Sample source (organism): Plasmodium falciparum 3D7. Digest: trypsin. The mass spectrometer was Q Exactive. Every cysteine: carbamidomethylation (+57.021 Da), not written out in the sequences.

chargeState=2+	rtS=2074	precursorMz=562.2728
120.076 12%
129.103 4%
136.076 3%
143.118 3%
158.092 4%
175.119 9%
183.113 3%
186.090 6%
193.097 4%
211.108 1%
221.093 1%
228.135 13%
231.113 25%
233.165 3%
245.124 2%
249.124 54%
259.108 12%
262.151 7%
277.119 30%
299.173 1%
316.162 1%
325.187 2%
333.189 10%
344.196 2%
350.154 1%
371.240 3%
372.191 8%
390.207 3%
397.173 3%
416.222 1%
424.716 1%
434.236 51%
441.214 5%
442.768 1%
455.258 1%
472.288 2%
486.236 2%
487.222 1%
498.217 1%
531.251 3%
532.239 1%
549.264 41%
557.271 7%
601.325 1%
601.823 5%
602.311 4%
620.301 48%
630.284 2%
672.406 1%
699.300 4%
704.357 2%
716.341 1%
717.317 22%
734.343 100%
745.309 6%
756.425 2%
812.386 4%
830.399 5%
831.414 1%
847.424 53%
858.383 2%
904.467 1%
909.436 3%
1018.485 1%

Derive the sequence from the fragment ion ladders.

Taking the precursor at m/z 562.2728 with its charge of 2+, we get a neutral mass of 1122.531 Da.

y ions in order from the C-terminus, measured from water plus a proton (19.018):
y1 175.119: +156.101 = R
y2 262.151: +87.032 = S
y3 333.189: +71.038 = A
y4 434.236: +101.047 = T
y5 549.264: +115.028 = D
y6 620.301: +71.037 = A
y7 734.343: +114.042 = N
y8 847.424: +113.081 = L/I
Whole peptide (MH+) minus the last y ion: 276.11 = a gap, perhaps E + F

Series: b; read from: N-terminus; start: a proton (1.007):
b2 277.119: +276.112 = a gap, perhaps E + F
b3 390.207: +113.088 = L/I

Putting the steps together: [276.112]LNADTASR. This is not a full sequence. I and L are not distinguished.

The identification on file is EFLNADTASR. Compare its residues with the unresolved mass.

The gap of 276.112 is EF, calculated 276.111.
Peptide mass: 1122.531 Da (calculated).

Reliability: almost certain, 99%
Labelled peaks:
734.343  y7
249.124  a2
847.424  y8
434.236  y4
620.301  y6
549.264  y5
277.119  b2
717.317  y7-NH3
228.135  internal LN
259.108  b2-H2O
333.189  y3
175.119  y1
372.191  b3-H2O
557.271  b5-H2O
262.151  y2
830.399  y8-NH3
158.092  y1-NH3
390.207  b3
531.251  y5-H2O
245.124  y2-NH3
486.236  b4-H2O
532.239  y5-NH3
487.222  b4-NH3
316.162  y3-NH3
299.173  internal LNA
416.222  y4-H2O